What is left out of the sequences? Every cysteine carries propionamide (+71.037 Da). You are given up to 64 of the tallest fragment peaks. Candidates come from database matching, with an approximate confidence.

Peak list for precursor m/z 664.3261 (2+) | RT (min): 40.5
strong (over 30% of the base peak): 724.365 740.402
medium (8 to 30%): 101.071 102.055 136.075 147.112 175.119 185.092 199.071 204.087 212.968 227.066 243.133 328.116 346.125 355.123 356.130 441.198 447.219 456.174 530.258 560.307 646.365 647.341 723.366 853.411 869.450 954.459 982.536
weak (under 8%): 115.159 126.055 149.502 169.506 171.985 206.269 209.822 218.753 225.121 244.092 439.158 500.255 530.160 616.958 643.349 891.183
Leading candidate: ESELEPLGNSPR
Confidence: 99%
Modified residues: none; Elemental formula: C55H90N16O22; Intensity explained: 47%; Backbone bonds with an ion: 6 of 11; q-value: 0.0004; Measured neutral mass: 1326.638 Da; Order taken from the database: E1-E3, G8-P11
Assignments: 102.055 = a_1; 175.119 = y_1; 185.092 = int SP; 199.071 = b_2-H2O; 225.121 = int EL-H2O; 243.133 = int EL; 328.116 = b_3-H2O; 346.125 = b_3; 441.198 = b_4-H2O; 530.258 = y_5; 643.349 = y_6; 723.366 = y_7-NH3; 740.402 = y_7; 869.450 = y_8; 982.536 = y_9

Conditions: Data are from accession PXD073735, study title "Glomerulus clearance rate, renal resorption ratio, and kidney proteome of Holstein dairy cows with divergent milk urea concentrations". Biological source: Bos taurus. Conditions of this sample: strain: German Holstein; material: kidney cortex and medulla; medium: total mixed ration, 15% crude protein. The sample was digested using trypsin. The data come from Q Exactive HF.